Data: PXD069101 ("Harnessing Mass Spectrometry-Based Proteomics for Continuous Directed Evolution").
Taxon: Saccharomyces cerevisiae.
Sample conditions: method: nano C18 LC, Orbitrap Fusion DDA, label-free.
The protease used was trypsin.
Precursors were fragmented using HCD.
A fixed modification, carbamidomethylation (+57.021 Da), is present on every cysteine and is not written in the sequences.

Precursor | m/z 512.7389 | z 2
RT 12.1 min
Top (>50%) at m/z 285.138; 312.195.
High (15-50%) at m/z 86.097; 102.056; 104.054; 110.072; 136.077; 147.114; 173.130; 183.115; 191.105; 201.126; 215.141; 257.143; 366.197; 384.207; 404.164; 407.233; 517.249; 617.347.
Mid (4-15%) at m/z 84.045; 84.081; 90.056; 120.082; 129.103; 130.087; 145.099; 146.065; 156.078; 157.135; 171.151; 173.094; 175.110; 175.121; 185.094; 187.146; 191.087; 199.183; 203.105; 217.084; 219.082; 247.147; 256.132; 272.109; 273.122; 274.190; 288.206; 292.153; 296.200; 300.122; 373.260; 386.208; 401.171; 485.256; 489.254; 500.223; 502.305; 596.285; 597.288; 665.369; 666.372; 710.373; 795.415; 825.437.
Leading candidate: MSANISETTA - firm
Modifications: none; Calculated monoisotopic mass: 1023.4543 Da; Precursor error: +8.7 ppm; Explained intensity: 28%; Measured neutral mass: 1023.463 Da; Residues whose order the peaks leave open: M1-S2, A3-N4, S6-E7
Marked peaks: y1 90.056, y2 191.105, y3 292.153, b2 219.082, b4 404.164, b5 517.249, y2-H2O 173.094, b3-H2O 272.109, b5-NH3 500.223, a2 191.087, a5 489.254, internal SAN 273.122, internal SANI 386.208, imm(E-H2O) 84.045, imm(L/I) 86.097, imm(E) 102.056, imm(M) 104.054